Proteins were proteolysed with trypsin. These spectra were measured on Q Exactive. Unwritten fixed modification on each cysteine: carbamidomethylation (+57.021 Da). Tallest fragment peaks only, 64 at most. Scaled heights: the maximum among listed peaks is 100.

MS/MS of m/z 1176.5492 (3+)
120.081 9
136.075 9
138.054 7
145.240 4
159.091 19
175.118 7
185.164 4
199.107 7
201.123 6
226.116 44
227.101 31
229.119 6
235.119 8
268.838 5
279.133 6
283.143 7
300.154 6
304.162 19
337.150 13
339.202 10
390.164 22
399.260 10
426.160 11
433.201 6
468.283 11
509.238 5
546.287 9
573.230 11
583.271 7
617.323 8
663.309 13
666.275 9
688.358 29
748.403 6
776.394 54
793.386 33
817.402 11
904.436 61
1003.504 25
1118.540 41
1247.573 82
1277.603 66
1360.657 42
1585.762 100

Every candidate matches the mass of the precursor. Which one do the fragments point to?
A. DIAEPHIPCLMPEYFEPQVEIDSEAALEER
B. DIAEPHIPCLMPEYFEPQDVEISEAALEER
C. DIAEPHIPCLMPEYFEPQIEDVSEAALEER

Candidate C.

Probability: 99%
Identified fragments:
m/z 120.081: F immonium
m/z 136.075: Y immonium
m/z 175.118: y1
m/z 199.107: internal-EP-CO
m/z 201.123: a2
m/z 226.116: internal-PQ
m/z 227.101: internal-EP
m/z 229.119: b2
m/z 235.119: internal-PH
m/z 300.154: b3
m/z 304.162: y2
m/z 339.202: internal-PQI
m/z 390.164: internal-PEY
m/z 433.201: y3
m/z 546.287: y4
m/z 583.271: internal-PQIED
m/z 617.323: y5
m/z 663.309: b6
m/z 666.275: internal-PEYFE
m/z 688.358: y6
m/z 748.403: a7
m/z 776.394: b7
m/z 793.386: y14++
m/z 817.402: y7
m/z 904.436: y8
m/z 1003.504: y9
m/z 1118.540: y10
m/z 1247.573: y11
m/z 1277.603: b11
m/z 1360.657: y12
m/z 1585.762: y14